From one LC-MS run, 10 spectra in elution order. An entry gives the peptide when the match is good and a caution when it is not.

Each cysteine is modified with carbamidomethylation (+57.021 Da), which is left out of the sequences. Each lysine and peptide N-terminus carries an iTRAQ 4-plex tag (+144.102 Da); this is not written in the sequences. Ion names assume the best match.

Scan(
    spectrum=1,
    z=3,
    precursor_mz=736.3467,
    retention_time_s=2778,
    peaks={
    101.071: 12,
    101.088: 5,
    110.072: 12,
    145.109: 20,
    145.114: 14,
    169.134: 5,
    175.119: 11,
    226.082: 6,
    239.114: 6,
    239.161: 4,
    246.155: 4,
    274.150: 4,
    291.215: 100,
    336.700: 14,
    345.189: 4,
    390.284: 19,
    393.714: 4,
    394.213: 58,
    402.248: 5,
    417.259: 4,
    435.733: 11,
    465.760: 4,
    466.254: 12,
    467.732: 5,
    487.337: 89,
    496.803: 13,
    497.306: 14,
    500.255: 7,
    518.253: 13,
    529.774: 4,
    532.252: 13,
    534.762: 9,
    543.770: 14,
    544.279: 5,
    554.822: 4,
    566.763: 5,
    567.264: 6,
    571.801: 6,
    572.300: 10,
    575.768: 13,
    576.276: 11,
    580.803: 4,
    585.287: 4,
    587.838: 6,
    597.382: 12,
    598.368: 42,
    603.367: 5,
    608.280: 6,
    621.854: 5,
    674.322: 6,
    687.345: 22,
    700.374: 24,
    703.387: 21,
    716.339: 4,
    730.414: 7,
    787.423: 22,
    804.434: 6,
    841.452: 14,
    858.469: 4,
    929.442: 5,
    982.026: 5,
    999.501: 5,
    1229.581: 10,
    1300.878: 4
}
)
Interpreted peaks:
y1: 291.215
y2: 390.284
y3: 487.337
y5: 730.414
y6: 858.469
b1: 274.150
b3: 603.367
y4-H2O: 597.382
y4-NH3: 598.368
y6-NH3: 841.452
b4-H3PO4(2+): 336.700
b5-H3PO4: 787.423
b5-H3PO4(2+): 394.213
b6-H3PO4(2+): 467.732
b7-H3PO4(2+): 532.252
b8-H3PO4(2+): 575.768
a1: 246.155
imm(Q): 101.071
cleaved tag: 145.109
Proposed peptide: EKGS(ph)DM(ox)ESTQDQPVK 99%

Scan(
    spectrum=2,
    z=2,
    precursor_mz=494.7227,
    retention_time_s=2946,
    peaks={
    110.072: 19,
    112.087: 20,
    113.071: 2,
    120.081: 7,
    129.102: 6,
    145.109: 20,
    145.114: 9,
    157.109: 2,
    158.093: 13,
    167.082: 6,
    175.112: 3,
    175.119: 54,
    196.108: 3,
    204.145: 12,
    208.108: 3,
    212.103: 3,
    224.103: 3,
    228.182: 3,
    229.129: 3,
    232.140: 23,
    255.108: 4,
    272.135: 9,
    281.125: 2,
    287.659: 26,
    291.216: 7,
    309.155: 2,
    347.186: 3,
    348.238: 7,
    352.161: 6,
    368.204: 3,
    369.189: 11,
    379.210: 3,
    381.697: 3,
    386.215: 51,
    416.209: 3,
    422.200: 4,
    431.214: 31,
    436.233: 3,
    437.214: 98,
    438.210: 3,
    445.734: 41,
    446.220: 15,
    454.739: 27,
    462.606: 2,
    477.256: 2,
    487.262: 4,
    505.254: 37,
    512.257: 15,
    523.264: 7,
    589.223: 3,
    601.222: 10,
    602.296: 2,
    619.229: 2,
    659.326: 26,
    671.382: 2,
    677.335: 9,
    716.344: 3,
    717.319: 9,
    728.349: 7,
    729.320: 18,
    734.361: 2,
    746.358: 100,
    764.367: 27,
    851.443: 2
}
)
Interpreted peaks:
y1: 175.119
y3: 386.215
b1: 232.140
b2: 379.210
b3: 436.233
y1-H2O: 157.109
y1-NH3: 158.093
y2-NH3: 272.135
y3-H2O: 368.204
y3-NH3: 369.189
y5-H3PO4: 512.257
y6-H3PO4: 659.326
b4-H3PO4: 505.254
b6-H3PO4: 716.344
a1: 204.145
prec-H3PO4(2+): 445.734
imm(R-NH3): 112.087
imm(F): 120.081
cleaved tag: 145.109
Proposed peptide: SFGS(ph)PNR 99%

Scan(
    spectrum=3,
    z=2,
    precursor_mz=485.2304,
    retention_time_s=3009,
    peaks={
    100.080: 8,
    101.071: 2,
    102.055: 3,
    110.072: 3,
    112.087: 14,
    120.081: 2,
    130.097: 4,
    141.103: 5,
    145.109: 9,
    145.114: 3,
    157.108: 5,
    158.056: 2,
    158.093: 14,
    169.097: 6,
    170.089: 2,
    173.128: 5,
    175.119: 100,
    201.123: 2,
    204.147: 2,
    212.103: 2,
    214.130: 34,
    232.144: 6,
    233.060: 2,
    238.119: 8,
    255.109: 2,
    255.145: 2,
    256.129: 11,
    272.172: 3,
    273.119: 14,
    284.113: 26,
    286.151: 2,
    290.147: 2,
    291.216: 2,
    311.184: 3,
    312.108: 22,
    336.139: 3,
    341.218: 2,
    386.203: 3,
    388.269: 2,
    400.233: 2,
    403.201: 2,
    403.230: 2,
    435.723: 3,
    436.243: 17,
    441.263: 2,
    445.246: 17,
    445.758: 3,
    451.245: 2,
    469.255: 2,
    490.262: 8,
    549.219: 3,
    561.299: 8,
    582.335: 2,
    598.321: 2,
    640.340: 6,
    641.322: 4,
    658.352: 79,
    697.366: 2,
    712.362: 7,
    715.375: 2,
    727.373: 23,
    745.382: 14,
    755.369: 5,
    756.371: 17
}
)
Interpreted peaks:
y1: 175.119
y2: 290.147
y3: 403.230
y4: 490.262
y5: 561.299
y6: 658.352
b1: 312.108
y1-H2O: 157.108
y1-NH3: 158.093
y2-NH3: 273.119
y3-NH3: 386.203
y6-H2O: 640.340
y6-NH3: 641.322
b2-H3PO4: 311.184
b4-H3PO4: 469.255
b4-H2O: 549.219
b5-H3PO4: 582.335
b6-H3PO4: 697.366
a1: 284.113
prec-H3PO4(2+): 436.243
PA-CO internal: 141.103
PA internal: 169.097
SI-CO internal: 173.128
SI internal: 201.123
PAS-H2O internal: 238.119
PAS internal: 256.129
imm(R-NH3): 112.087
cleaved tag: 145.109
Proposed peptide: S(ph)PASIDR 99%

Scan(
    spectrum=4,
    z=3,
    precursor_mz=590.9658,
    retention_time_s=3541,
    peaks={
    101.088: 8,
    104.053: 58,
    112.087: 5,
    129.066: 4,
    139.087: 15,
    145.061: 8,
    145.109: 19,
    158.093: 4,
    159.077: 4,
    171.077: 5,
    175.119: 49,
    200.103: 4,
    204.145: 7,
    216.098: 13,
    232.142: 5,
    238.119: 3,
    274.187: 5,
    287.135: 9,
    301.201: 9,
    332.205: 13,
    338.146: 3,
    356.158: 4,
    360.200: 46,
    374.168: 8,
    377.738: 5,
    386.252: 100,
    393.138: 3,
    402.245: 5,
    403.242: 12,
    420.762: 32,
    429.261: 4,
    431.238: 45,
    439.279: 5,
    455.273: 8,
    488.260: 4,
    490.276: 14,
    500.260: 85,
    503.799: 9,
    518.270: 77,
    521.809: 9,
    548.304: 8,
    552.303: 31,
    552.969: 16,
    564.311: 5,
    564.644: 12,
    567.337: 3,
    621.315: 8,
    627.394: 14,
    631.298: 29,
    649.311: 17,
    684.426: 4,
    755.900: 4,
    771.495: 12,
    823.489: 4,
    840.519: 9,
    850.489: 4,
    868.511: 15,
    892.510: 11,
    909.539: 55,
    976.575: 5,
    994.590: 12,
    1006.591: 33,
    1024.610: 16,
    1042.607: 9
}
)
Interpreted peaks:
y1: 175.119
y2: 274.187
y3: 402.245
y5: 771.495
y5(2+): 386.252
b1: 232.142
b3: 360.200
b4: 431.238
b5: 518.270
b6: 649.311
y1-NH3: 158.093
y5-NH3(2+): 377.738
y6-H3PO4: 840.519
y6-H3PO4(2+): 420.762
y8-H3PO4: 1024.610
b5-H2O: 500.260
b6-H2O: 631.298
a1: 204.145
a3: 332.205
a4: 403.242
a5: 490.276
a6: 621.315
GA internal: 129.066
AS internal: 159.077
GAA internal: 200.103
GAAS internal: 287.135
imm(M): 104.053
imm(R-NH3): 112.087
cleaved tag: 145.109
Proposed peptide: SGAASMPSS(ph)PKQVR 99%

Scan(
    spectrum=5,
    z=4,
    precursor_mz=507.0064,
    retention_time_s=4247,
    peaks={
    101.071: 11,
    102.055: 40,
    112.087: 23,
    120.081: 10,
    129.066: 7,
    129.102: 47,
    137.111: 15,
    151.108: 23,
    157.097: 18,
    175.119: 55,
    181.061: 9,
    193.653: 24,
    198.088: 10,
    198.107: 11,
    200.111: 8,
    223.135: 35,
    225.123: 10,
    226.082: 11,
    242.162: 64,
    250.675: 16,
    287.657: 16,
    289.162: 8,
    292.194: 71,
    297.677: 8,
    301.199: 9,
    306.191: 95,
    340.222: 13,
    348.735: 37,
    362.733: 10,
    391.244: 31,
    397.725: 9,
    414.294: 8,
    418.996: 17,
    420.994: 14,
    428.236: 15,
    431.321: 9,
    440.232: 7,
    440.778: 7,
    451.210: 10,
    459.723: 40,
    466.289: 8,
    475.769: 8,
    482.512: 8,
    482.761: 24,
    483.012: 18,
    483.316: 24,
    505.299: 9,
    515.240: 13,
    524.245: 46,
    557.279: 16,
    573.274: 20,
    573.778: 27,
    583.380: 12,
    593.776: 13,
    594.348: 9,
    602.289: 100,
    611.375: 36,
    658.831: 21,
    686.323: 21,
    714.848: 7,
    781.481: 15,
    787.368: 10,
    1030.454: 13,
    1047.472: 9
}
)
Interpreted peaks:
y1: 175.119
y3(2+): 223.135
y4(2+): 287.657
y7(2+): 459.723
y8: 1047.472
y8(2+): 524.245
y9(2+): 573.778
y10(2+): 602.289
y11(2+): 658.831
b1(2+): 151.108
b2: 414.294
b6(2+): 440.232
y3-NH3: 428.236
y4-NH3: 557.279
y5-NH3: 686.323
y6-NH3: 787.368
y7-NH3(2+): 451.210
y8-NH3: 1030.454
y8-H2O(2+): 515.240
y10-NH3(2+): 593.776
b3-H3PO4: 483.316
b3-H3PO4(2+): 242.162
b4-H3PO4: 611.375
b4-H3PO4(2+): 306.191
b5-H3PO4(2+): 362.733
b6-H3PO4: 781.481
b6-H3PO4(2+): 391.244
b7-H3PO4(2+): 440.778
b8-H3PO4(2+): 505.299
prec-H3PO4(4+): 482.512
GV-CO internal: 129.102
GV internal: 157.097
imm(Q): 101.071
imm(E): 102.055
imm(R-NH3): 112.087
Proposed peptide: RLS(ph)QIGVENTEENRR 99%

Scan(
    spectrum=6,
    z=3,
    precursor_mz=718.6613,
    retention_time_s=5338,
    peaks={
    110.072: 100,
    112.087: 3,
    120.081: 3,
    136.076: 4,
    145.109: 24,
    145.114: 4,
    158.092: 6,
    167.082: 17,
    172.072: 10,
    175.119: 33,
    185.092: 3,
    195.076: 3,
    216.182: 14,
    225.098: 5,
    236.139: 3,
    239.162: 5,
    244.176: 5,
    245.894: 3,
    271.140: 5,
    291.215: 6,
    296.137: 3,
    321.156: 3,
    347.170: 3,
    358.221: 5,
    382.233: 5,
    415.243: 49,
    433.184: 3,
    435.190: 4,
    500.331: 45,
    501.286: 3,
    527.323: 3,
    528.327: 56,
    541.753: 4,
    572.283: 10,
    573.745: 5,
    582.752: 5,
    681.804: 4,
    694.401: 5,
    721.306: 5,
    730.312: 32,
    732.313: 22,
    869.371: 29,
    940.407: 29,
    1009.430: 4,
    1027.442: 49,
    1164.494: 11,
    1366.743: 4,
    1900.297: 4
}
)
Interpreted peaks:
y1: 175.119
y4: 572.283
y5: 732.313
y6: 869.371
y6(2+): 435.190
y7: 940.407
y8: 1027.442
y9: 1164.494
y9(2+): 582.752
y11(2+): 681.804
b1: 244.176
b2: 358.221
b3: 415.243
b4: 528.327
y1-NH3: 158.092
y2-NH3: 321.156
y8-H2O: 1009.430
y9-H2O(2+): 573.745
b6-H3PO4: 694.401
a1: 216.182
a4: 500.331
NG internal: 172.072
HS internal: 225.098
HSA internal: 296.137
imm(H): 110.072
imm(R-NH3): 112.087
imm(F): 120.081
imm(Y): 136.076
cleaved tag: 145.109
Proposed peptide: VNGLPS(ph)PTHSAHCSFYR 98%

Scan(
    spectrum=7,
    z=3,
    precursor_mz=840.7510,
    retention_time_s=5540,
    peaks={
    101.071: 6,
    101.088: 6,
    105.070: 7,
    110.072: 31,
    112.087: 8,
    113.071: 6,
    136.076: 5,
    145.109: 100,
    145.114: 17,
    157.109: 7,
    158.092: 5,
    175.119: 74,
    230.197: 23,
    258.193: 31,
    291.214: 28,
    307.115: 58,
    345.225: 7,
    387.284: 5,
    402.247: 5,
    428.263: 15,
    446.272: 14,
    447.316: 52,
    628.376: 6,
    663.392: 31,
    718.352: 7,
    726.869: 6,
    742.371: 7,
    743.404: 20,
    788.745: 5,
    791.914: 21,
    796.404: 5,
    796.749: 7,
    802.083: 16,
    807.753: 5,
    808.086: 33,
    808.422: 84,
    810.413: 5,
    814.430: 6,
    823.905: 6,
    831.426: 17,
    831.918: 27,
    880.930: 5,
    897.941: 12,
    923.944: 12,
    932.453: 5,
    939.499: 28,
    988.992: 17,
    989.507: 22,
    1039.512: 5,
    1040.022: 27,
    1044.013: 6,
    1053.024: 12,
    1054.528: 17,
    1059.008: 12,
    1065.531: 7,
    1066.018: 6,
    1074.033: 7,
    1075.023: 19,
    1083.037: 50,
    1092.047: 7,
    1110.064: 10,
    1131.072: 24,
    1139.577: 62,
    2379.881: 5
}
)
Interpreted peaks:
y1: 175.119
y2: 447.316
y4: 663.392
y6: 939.499
y7: 1054.528
y10(2+): 726.869
y13(2+): 897.941
b1: 258.193
b2: 345.225
b3: 446.272
y1-H2O: 157.109
y1-NH3: 158.092
y10-NH3(2+): 718.352
y12-H2O(2+): 831.426
y12-NH3(2+): 831.918
y14-H3PO4(2+): 932.453
y15-H3PO4(2+): 988.992
y17-H3PO4(2+): 1083.037
b3-H2O: 428.263
b5-H3PO4: 628.376
b6-H3PO4: 743.404
a1: 230.197
prec-H3PO4(3+): 808.086
EK internal: 402.247
imm(Q): 101.071
imm(R-NH3): 112.087
cleaved tag: 145.109
prec-H3PO4(3+) isotope: 808.422
Proposed peptide: LSTLS(ph)DQVNQRDFESEKR 99%

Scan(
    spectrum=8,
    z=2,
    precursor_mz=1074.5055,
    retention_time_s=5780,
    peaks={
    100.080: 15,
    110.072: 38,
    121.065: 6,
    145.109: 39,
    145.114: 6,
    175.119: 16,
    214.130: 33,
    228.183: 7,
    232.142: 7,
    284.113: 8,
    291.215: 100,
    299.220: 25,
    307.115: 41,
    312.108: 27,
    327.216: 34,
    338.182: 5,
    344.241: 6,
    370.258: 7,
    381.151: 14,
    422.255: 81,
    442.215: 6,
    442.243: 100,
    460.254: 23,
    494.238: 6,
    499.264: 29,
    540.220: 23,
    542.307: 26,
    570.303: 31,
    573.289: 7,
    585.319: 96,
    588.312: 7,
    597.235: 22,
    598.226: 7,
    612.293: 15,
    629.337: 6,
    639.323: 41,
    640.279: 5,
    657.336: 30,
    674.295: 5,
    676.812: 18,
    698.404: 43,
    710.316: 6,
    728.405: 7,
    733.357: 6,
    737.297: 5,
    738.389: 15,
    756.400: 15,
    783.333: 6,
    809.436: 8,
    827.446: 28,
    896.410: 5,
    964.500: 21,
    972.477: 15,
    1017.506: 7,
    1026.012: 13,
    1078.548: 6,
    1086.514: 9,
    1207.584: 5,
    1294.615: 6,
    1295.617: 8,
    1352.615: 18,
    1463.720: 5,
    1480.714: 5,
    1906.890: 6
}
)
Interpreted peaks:
y1: 291.215
y2: 422.255
y3: 585.319
y4: 698.404
y5: 827.446
y6: 964.500
y7: 1078.548
y8: 1207.584
y9: 1294.615
y11: 1480.714
b1: 312.108
b3: 540.220
b4: 597.235
y5-H2O: 809.436
b2-H3PO4: 327.216
b3-H3PO4: 442.243
b4-H3PO4: 499.264
b5-H3PO4: 570.303
b6-H3PO4: 657.336
b6-H2O: 737.297
b7-H3PO4: 756.400
b9-H3PO4: 972.477
b10-H3PO4: 1086.514
b11-H3PO4(2+): 612.293
b12-H3PO4: 1352.615
b12-H3PO4(2+): 676.812
b13-H3PO4(2+): 733.357
a1: 284.113
ENH internal: 381.151
NHEI internal: 494.238
imm(H): 110.072
cleaved tag: 145.109
y9 isotope: 1295.617
Proposed peptide: S(ph)LDGASVSENHEIYMK 99%

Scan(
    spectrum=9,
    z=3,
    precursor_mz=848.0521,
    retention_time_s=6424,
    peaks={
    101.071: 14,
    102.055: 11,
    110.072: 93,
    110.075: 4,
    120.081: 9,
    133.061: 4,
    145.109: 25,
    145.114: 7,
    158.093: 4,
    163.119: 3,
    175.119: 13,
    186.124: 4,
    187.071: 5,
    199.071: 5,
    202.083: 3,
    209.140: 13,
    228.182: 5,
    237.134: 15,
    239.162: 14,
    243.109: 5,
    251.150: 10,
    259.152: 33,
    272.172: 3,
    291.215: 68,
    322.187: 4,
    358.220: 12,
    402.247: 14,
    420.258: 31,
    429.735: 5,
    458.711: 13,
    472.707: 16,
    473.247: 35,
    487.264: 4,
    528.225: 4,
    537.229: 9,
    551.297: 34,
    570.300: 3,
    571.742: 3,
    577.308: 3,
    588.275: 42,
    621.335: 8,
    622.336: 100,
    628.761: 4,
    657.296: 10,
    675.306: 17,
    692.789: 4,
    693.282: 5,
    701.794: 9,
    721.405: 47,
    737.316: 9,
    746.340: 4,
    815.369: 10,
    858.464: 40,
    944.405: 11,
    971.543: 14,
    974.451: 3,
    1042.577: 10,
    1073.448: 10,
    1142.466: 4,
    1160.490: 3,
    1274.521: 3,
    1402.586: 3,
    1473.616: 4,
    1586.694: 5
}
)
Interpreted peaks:
y1: 291.215
y2: 420.258
y3: 551.297
y4: 622.336
y5: 721.405
y6: 858.464
y6(2+): 429.735
y7: 971.543
y8: 1042.577
b1: 259.152
b2: 358.220
b3: 473.247
b4: 588.275
b5: 675.306
b6: 746.340
y2-H2O: 402.247
y9-NH3(2+): 577.308
b5-H2O: 657.296
b7-H3PO4: 815.369
b8-H3PO4: 944.405
b9-H3PO4: 1073.448
b10-H3PO4: 1160.490
b11-H3PO4: 1274.521
b12-H3PO4: 1402.586
b13-H3PO4: 1473.616
b14-H3PO4: 1586.694
SN internal: 202.083
HV-CO internal: 209.140
HV internal: 237.134
NQ internal: 243.109
LH internal: 251.150
ALH internal: 322.187
imm(Q): 101.071
imm(E): 102.055
imm(H): 110.072
cleaved tag: 145.109
Proposed peptide: NVDDSAS(ph)EESNQALHVAMEK 99%

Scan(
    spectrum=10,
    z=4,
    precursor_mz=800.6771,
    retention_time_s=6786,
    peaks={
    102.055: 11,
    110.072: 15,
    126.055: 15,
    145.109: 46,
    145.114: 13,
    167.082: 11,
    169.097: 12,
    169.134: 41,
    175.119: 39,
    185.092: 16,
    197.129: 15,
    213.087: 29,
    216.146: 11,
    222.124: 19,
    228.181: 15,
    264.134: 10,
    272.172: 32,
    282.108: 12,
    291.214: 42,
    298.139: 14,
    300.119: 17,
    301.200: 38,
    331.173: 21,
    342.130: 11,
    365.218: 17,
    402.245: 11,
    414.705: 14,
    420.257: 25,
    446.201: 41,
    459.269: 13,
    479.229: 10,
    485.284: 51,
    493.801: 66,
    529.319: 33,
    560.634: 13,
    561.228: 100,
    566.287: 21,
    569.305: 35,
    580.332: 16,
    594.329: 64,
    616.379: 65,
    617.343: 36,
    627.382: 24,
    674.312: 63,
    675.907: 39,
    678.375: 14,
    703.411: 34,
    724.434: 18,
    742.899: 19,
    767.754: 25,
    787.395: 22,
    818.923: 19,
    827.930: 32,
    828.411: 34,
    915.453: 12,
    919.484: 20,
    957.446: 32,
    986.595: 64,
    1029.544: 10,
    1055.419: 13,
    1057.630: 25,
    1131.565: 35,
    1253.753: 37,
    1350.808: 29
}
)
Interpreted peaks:
y1: 175.119
y5: 617.343
y7: 986.595
y7(2+): 493.801
y8: 1057.630
y8(2+): 529.319
y10: 1253.753
y10(2+): 627.382
y11: 1350.808
y11(2+): 675.907
y12(2+): 724.434
b1: 216.146
b2: 331.173
b3: 446.201
b4: 561.228
b5: 674.312
b6: 787.395
b7: 915.453
b8(2+): 594.329
b10(2+): 678.375
b11(2+): 742.899
y7-NH3(2+): 485.284
b13-H3PO4(2+): 827.930
PA internal: 169.097
PV-CO internal: 169.134
PV internal: 197.129
PAE internal: 298.139
PPVA internal: 365.218
imm(E): 102.055
cleaved tag: 145.109
Proposed peptide: ADDDIIQKPAETS(ph)PPPVAPKPMTLR 80%; alternatively ADDDIIQKPAET(ph)SPPPVAPKPMTLR 15%
These differ only in where the modification sits.

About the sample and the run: Sample species: Mus musculus. Urea/thiourea lysis, reduction/alkylation, trypsin digestion, 4-plex iTRAQ labelling, phosphopeptide enrichment into single, multi and non-phosphorylated pools, offline HILIC fractionation (10 fractions), DDA on Q Exactive Plus. Enzyme: trypsin.